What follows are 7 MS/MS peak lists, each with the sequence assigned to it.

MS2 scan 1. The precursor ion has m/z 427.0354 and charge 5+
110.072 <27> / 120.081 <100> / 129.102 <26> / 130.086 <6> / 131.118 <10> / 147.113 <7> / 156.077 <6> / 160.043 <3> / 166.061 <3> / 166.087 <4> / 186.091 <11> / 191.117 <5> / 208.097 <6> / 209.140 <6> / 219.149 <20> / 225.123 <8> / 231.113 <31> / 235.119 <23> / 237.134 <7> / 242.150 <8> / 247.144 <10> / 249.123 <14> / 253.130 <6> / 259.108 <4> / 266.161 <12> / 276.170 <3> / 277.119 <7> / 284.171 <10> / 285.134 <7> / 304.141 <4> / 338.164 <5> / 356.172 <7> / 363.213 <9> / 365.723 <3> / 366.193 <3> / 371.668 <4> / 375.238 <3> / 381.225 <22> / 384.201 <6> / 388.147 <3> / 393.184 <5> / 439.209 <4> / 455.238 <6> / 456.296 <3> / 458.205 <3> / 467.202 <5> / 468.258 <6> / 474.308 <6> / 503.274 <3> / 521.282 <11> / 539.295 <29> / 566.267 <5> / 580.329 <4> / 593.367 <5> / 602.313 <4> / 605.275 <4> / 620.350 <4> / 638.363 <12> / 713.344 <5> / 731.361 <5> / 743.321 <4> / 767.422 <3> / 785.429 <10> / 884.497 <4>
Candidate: IQFEAFHVFKVFVASPHK, probability 0.99
Formula: C105H151N25O23 | Calculated mass: 2130.1415 Da | Precursor error: -0.4 ppm | Explained intensity: 74% | Residues whose order the peaks leave open: I1-Q2, F3-V8, F9-K10
Fragment annotation:
m/z 147.113: y1
m/z 284.171: y2
m/z 381.225: y3
m/z 191.117: y3^2+
m/z 468.258: y4
m/z 539.295: y5
m/z 638.363: y6
m/z 785.429: y7
m/z 884.497: y8
m/z 580.329: y10^2+
m/z 242.150: b2
m/z 129.102: y1-18
m/z 130.086: y1-17
m/z 266.161: y2-18
m/z 363.213: y3-18
m/z 521.282: y5-18
m/z 620.350: y6-18
m/z 767.422: y7-18
m/z 225.123: b2-17
m/z 209.140: int. HV-28
m/z 219.149: int. VF-28
m/z 235.119: int. PH
m/z 237.134: int. HV
m/z 247.144: int. VF
m/z 249.123: int. FE-28
m/z 259.108: int. FE-18
m/z 276.170: int. FK
m/z 277.119: int. FE
m/z 285.134: int. FH
m/z 356.172: int. AFH
m/z 375.238: int. VFK
m/z 384.201: int. FHV
m/z 455.238: int. AFHV
m/z 474.308: int. VFKV
m/z 110.072: imm H
m/z 120.081: imm F

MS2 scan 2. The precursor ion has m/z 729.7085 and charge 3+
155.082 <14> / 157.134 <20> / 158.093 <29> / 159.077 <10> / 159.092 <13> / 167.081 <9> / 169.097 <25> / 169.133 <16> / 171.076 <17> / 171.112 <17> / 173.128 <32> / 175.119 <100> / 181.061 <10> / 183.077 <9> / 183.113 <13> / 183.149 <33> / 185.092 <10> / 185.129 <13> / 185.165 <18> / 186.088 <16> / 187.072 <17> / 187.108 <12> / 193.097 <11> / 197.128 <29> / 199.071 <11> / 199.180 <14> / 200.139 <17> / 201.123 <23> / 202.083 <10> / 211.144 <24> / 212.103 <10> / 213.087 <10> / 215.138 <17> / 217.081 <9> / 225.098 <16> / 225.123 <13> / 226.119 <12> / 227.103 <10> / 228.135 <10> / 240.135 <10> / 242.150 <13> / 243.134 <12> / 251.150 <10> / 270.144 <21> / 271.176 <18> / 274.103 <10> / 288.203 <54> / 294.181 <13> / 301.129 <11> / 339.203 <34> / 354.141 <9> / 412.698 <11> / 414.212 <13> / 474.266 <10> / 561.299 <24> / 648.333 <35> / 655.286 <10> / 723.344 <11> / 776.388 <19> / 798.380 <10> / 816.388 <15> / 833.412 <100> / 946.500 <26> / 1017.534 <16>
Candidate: VSTPLQGGSNSAAAIGQSSGELR, probability 0.90
Formula: C89H151N29O35 | Calculated mass: 2186.0927 Da | Precursor error: +5.0 ppm | Explained intensity: 63% | Residues whose order the peaks leave open: V1-S2, T3-A13, G20-E21
Fragment annotation:
m/z 175.119: y1
m/z 288.203: y2
m/z 474.266: y4
m/z 561.299: y5
m/z 648.333: y6
m/z 776.388: y7
m/z 833.412: y8
m/z 946.500: y9
m/z 1017.534: y10
m/z 187.108: b2
m/z 158.093: y1-17
m/z 271.176: y2-17
m/z 816.388: y8-17
m/z 169.097: b2-18
m/z 270.144: b3-18
m/z 157.134: int. AI-28
m/z 159.077: int. SA
m/z 171.112: int. IG
m/z 183.149: int. PL-28
m/z 185.129: int. AI
m/z 186.088: int. QG
m/z 187.072: int. GE
m/z 202.083: int. SN
m/z 211.144: int. PL
m/z 215.138: int. EL-28
m/z 225.123: int. EL-18
m/z 242.150: int. LQ
m/z 243.134: int. EL
m/z 274.103: int. SGE
m/z 339.203: int. PLQ

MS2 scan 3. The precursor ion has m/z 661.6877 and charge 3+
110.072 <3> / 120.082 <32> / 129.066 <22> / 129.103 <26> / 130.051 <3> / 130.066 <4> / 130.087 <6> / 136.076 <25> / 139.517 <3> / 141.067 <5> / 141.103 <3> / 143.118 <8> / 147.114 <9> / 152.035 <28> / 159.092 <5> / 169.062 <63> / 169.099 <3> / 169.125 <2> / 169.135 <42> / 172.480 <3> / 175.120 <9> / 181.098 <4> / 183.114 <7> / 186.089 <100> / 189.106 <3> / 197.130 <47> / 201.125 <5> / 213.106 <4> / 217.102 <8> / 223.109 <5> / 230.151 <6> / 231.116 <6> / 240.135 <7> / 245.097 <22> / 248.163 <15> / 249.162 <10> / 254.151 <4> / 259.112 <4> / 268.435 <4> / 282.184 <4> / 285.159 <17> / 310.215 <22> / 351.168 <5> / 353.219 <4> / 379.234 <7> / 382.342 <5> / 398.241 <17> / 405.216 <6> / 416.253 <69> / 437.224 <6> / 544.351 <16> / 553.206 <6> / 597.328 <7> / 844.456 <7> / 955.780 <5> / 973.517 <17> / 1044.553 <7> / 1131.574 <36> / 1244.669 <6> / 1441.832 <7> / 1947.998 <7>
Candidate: [Acetyl]-QVC[Carbamidomethyl]LPVISAENWKPATK, probability 0.99
Formula: C89H143N23O26S | Calculated mass: 1982.0295 Da | Precursor error: +5.9 ppm | Explained intensity: 27% | Residues whose order the peaks leave open: Q1-V6, I7-S8, E10-W12, P14-A15
Fragment annotation:
m/z 147.114: y1
m/z 248.163: y2
m/z 416.253: y4
m/z 544.351: y5
m/z 973.517: y8
m/z 1044.553: y9
m/z 1244.669: y11
m/z 129.103: y1-18
m/z 130.087: y1-17
m/z 230.151: y2-18
m/z 398.241: y4-18
m/z 310.215: int. LPV
m/z 597.328: int. PVISAE
m/z 159.092: imm W

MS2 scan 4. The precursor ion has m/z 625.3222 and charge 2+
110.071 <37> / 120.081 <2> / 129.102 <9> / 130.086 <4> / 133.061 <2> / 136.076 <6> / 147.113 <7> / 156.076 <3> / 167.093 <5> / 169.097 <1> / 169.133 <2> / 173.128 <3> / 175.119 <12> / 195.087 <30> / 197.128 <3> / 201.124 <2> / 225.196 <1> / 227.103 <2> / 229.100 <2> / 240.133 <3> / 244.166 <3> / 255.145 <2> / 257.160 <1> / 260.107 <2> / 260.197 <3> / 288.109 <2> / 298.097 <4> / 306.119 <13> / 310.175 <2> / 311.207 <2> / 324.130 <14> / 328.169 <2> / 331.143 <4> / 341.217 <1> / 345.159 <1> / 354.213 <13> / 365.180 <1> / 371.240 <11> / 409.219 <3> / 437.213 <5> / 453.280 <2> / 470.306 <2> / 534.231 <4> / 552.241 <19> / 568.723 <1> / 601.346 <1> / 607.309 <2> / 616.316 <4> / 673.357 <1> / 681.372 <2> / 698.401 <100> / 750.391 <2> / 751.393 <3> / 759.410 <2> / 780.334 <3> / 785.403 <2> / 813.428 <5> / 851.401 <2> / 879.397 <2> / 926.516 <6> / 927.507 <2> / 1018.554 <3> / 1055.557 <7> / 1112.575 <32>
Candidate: HGELDPMVPVR, probability 0.99
Formula: C54H88N16O16S | Calculated mass: 1248.6285 Da | Precursor error: +1.1 ppm | Explained intensity: 79% | Residues whose order the peaks leave open: P9-V10
Fragment annotation:
m/z 175.119: y1
m/z 371.240: y3
m/z 470.306: y4
m/z 601.346: y5
m/z 698.401: y6
m/z 813.428: y7
m/z 926.516: y8
m/z 1055.557: y9
m/z 1112.575: y10
m/z 195.087: b2
m/z 324.130: b3
m/z 437.213: b4
m/z 552.241: b5
m/z 780.334: b7
m/z 879.397: b8
m/z 257.160: y2-17
m/z 354.213: y3-17
m/z 453.280: y4-17
m/z 681.372: y6-17
m/z 306.119: b3-18
m/z 534.231: b5-18
m/z 167.093: a2
m/z 409.219: a4
m/z 616.316: parent-18^2+
m/z 169.133: int. VP-28
m/z 197.128: int. VP
m/z 229.100: int. PM
m/z 328.169: int. PMV
m/z 110.071: imm H

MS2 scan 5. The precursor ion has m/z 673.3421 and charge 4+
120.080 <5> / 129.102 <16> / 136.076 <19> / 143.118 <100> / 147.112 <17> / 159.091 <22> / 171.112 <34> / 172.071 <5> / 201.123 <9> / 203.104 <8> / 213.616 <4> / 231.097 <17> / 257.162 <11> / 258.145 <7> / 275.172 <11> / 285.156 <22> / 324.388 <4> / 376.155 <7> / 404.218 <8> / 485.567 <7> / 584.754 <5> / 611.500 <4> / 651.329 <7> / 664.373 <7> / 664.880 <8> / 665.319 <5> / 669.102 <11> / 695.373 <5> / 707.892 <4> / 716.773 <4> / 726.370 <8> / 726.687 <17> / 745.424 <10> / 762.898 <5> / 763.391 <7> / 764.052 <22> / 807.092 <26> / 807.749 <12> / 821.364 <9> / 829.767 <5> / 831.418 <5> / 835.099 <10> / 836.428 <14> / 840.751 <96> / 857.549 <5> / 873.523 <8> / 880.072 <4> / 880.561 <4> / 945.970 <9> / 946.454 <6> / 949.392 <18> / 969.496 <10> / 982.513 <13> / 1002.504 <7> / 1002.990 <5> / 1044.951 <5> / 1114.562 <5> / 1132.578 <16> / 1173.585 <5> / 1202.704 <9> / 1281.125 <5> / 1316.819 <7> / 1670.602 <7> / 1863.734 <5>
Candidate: AVTELGRPDAEYWNSQKDLLEQK, probability 0.90
Formula: C118H184N32O40 | Calculated mass: 2689.3348 Da | Precursor error: +1.7 ppm | Explained intensity: 52% | Residues whose order the peaks leave open: A1-V2, T3-E4, G6-K17, D18-L20
Fragment annotation:
m/z 147.112: y1
m/z 275.172: y2
m/z 404.218: y3
m/z 745.424: y6
m/z 726.370: y18^3+
m/z 764.052: y19^3+
m/z 840.751: y21^3+
m/z 171.112: b2
m/z 129.102: y1-18
m/z 257.162: y2-18
m/z 258.145: y2-17
m/z 143.118: a2
m/z 201.123: int. VT
m/z 203.104: int. TE-28
m/z 231.097: int. TE
m/z 136.076: imm Y
m/z 159.091: imm W

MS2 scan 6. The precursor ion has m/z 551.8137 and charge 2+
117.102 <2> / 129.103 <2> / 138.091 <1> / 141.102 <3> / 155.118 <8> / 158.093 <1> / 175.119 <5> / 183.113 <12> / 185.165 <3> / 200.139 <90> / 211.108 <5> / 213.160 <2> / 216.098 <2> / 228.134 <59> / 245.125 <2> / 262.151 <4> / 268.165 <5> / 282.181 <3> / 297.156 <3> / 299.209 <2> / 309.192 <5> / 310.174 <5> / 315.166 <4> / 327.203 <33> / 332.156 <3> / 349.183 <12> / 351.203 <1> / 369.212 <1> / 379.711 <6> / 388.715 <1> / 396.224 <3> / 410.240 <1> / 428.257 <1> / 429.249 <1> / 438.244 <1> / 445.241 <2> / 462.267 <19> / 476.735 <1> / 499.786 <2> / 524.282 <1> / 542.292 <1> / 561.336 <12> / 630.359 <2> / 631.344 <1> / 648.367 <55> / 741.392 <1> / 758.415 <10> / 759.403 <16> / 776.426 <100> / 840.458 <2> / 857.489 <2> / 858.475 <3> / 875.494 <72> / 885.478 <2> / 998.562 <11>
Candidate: NLVQSVLSSR, probability 0.99
Formula: C46H83N15O16 | Calculated mass: 1101.6142 Da | Precursor error: -1.2 ppm | Explained intensity: 90% | Residues whose order the peaks leave open: N1-L2
Fragment annotation:
m/z 175.119: y1
m/z 262.151: y2
m/z 349.183: y3
m/z 462.267: y4
m/z 561.336: y5
m/z 648.367: y6
m/z 776.426: y7
m/z 388.715: y7^2+
m/z 875.494: y8
m/z 228.134: b2
m/z 327.203: b3
m/z 542.292: b5
m/z 158.093: y1-17
m/z 245.125: y2-17
m/z 332.156: y3-17
m/z 445.241: y4-17
m/z 630.359: y6-18
m/z 631.344: y6-17
m/z 758.415: y7-18
m/z 759.403: y7-17
m/z 379.711: y7-18^2+
m/z 857.489: y8-18
m/z 858.475: y8-17
m/z 429.249: y8-18^2+
m/z 211.108: b2-17
m/z 309.192: b3-18
m/z 310.174: b3-17
m/z 524.282: b5-18
m/z 200.139: a2
m/z 299.209: a3
m/z 185.165: int. LV-28
m/z 213.160: int. LV
m/z 216.098: int. QS
m/z 297.156: int. VQS-18
m/z 315.166: int. VQS

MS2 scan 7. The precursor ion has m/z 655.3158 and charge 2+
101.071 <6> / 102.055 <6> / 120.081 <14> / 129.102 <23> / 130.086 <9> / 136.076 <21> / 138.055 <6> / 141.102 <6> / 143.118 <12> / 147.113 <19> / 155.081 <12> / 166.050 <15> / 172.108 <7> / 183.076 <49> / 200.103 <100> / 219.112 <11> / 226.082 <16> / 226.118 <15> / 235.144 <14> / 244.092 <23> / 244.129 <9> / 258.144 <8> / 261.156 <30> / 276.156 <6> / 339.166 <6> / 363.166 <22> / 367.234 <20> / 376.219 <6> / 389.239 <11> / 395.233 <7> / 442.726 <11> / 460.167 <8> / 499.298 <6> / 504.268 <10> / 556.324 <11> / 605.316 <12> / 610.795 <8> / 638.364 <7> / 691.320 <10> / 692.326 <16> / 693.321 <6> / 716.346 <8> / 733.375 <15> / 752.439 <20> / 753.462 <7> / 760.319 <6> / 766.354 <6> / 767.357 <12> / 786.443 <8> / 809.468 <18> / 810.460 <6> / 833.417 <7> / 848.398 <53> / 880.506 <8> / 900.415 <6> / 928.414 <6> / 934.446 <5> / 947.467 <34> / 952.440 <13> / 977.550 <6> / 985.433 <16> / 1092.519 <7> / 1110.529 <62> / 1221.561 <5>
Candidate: AQYVDQTDLEK, probability 0.99
Formula: C56H88N14O22 | Calculated mass: 1308.6198 Da | Precursor error: -2.1 ppm | Explained intensity: 56% | Residues whose order the peaks leave open: A1-Q2
Fragment annotation:
m/z 147.113: y1
m/z 276.156: y2
m/z 389.239: y3
m/z 504.268: y4
m/z 605.316: y5
m/z 733.375: y6
m/z 848.398: y7
m/z 947.467: y8
m/z 1110.529: y9
m/z 200.103: b2
m/z 363.166: b3
m/z 129.102: y1-18
m/z 130.086: y1-17
m/z 258.144: y2-18
m/z 716.346: y6-17
m/z 1092.519: y9-18
m/z 1221.561: y10-17
m/z 610.795: y10-18^2+
m/z 183.076: b2-17
m/z 172.108: a2
m/z 244.092: int. DQ
m/z 460.167: int. DQTD
m/z 101.071: imm Q
m/z 102.055: imm E
m/z 136.076: imm Y

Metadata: In terms of species, the sample is from Homo sapiens. Tandem mass spectra were obtained by HCD.